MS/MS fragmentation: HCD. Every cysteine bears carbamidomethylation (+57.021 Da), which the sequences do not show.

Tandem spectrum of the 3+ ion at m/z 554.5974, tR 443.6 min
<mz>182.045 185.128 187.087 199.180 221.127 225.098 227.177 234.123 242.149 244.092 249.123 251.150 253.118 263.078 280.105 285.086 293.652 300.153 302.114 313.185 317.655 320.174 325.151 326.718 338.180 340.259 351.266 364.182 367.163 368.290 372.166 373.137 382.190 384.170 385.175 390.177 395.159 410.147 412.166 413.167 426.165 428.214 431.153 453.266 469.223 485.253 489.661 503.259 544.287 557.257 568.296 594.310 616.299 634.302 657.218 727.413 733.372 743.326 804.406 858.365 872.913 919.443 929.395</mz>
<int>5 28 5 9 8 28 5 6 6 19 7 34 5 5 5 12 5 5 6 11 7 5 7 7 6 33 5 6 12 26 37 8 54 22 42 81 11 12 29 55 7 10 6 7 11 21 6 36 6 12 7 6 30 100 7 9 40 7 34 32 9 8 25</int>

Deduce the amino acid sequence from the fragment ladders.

Precursor m/z 554.5974, charge 3+, neutral mass 1660.770 Da.

From a start of water plus a proton (19.018), the y ions read from the C-terminal end:
y2 253.118: +234.100 = a mass that would fit A + Y, or F + S, or H + P
y3 390.177: +137.059 = H
y4 503.259: +113.082 = L/I
y5 634.302: +131.043 = M
y6 733.372: +99.070 = V
y7 804.406: +71.034 = A
y8 919.443: +115.037 = D
Interval from the last y ion to the full peptide (MH+): 742.33 = a gap of unknown composition

With a proton (1.007) as the starting point, the b ladder from the N-terminus reads:
b2 185.128: +184.121 = a mass that would fit A + L/I
b3 313.185: +128.057 = Q
b4 428.214: +115.029 = D
b5 557.257: +129.043 = E
b6 743.326: +186.069 = W
b7 858.365: +115.039 = D
b8 929.395: +71.030 = A

The steps fix (184.121 Da)QDEWDAVMLH(234.100 Da), where a mass stands for residues that they leave open. Each L may be isoleucine.

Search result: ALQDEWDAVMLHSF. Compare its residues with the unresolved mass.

The gap of 184.121 is AL, calculated 184.121.
The gap of 234.100 is SF, calculated 234.100.
Total: 1660.756 Da calculated, 1660.770 Da from the precursor.

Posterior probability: 0.99
Peak identities:
b2: 185.128
int. HS: 225.098
int. LQ: 242.149
int. QD: 244.092
int. LH: 251.150
y2: 253.118
int. WD: 302.114
b3: 313.185
y5^2+: 317.655
int. LHS-H2O: 320.174
int. LHS: 338.180
y3-H2O: 372.166
int. QDE: 373.137
int. MLH: 382.190
y3: 390.177
b4: 428.214
int. DEW: 431.153
int. MLHS: 469.223
y4-H2O: 485.253
y4: 503.259
b5: 557.257
y5-H2O: 616.299
y5: 634.302
y6: 733.372
b6: 743.326
y7: 804.406
b7: 858.365
y8: 919.443
b8: 929.395